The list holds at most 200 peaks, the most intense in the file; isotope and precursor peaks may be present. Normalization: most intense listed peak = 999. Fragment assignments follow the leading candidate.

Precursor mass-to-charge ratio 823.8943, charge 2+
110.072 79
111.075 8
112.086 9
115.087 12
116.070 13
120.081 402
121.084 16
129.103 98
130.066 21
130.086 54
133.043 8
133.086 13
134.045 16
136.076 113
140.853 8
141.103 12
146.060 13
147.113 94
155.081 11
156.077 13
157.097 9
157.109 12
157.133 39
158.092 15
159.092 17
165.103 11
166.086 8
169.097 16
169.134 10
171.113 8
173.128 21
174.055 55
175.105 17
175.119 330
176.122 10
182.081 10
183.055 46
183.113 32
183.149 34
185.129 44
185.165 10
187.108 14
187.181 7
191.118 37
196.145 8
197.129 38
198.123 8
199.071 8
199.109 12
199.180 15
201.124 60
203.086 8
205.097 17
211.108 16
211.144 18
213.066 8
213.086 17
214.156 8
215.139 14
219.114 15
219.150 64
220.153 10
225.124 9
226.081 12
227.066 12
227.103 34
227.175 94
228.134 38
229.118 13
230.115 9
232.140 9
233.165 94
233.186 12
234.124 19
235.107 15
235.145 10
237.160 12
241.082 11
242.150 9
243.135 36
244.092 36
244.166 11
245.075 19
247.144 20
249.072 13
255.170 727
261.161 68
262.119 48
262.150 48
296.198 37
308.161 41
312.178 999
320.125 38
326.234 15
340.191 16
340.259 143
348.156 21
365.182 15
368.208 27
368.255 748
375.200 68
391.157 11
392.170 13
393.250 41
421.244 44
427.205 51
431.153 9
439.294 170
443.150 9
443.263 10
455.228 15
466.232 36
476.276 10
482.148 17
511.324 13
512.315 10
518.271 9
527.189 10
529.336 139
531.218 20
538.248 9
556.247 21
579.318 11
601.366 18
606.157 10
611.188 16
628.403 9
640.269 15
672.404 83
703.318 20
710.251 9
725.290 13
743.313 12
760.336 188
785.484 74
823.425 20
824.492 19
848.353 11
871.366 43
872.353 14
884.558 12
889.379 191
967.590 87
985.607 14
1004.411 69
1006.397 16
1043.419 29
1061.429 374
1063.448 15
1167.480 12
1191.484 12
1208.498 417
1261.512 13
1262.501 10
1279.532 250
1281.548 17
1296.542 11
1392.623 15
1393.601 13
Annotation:
mz,ion
110.07,Imm-H
111.08,Imm-H iso1
112.09,Imm-R-NH3
120.08,Imm-F
121.08,Imm-F iso1
157.11,y1-H2O
157.13,internal LA-CO
158.09,y1-NH3
175.12,y1
176.12,y1 iso1
185.13,internal LA
191.12,internal AF-CO
205.10,internal FG
219.11,internal AF
227.07,internal DE-H2O
227.18,a2
237.16,b2-H2O
245.08,internal DE
255.17,b2
312.18,y2
320.13,internal FGD
340.26,a3
368.26,b3
427.21,y3
439.29,b4
531.22,y9^2
556.25,y4
640.27,y11^2
703.32,y5
743.31,y6-NH3
760.34,y6
871.37,y7-H2O
872.35,y7-NH3
889.38,y7
1004.41,y8
1043.42,y9-H2O
1061.43,y9
1191.48,y10-NH3
1208.50,y10
1261.51,y11-H2O
1279.53,y11
1392.62,y12
Proposed peptide: (+27.99)-LLLAFGDEGFEDHR (90%)
Elemental formula: C74H107N19O24
Calculated mass: 1645.7736 Da
Error: +0.2 ppm
Matched intensity: 67%
Order not shown by the fragments: L1-L2

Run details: The study covers Spodoptera frugiperda and Trichoplusia ni. Conditions of this sample: strain: Sf21; material: cells; extract: tryptic peptides, high pH reversed-phase prefractionated; method: MaxQuant Andromeda peak list, HCD FTMS. Proteolysis: trypsin. Fragments with a clear isotope pattern were recalculated as singly charged ions.